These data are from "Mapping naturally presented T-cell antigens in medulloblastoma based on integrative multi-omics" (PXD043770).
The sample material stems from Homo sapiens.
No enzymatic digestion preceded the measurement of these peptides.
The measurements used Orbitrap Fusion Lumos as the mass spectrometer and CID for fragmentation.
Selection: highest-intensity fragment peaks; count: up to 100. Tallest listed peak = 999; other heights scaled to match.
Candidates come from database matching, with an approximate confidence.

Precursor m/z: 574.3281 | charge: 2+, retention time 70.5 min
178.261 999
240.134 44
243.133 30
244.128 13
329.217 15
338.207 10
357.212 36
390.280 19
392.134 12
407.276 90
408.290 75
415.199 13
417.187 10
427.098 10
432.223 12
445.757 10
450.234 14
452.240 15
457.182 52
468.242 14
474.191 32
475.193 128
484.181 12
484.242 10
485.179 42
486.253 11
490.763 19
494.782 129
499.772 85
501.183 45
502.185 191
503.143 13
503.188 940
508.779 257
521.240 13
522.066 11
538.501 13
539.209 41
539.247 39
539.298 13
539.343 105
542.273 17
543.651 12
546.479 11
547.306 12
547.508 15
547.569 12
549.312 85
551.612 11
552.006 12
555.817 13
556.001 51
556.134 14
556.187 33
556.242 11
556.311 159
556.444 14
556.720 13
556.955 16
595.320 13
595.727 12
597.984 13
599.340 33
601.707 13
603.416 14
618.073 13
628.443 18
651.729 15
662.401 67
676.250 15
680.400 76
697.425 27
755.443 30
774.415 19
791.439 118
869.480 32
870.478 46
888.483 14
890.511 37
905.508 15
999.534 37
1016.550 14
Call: GSLVEIRNFL (high, 99%)
Calculated monoisotopic mass: 1146.6397 Da; Backbone bonds with an ion: 7 of 9
Annotated peaks: 240.134 b3-18, 329.217 a4, 357.212 b4, 445.757 y7^2, 468.242 b5-18, 486.253 b5, 499.772 b9-18^2, 508.779 b9^2, 549.312 y4, 599.340 b6, 662.401 y5, 755.443 b7, 774.415 y6-17, 791.439 y6, 869.480 b8, 890.511 y7, 999.534 b9-17, 1016.550 b9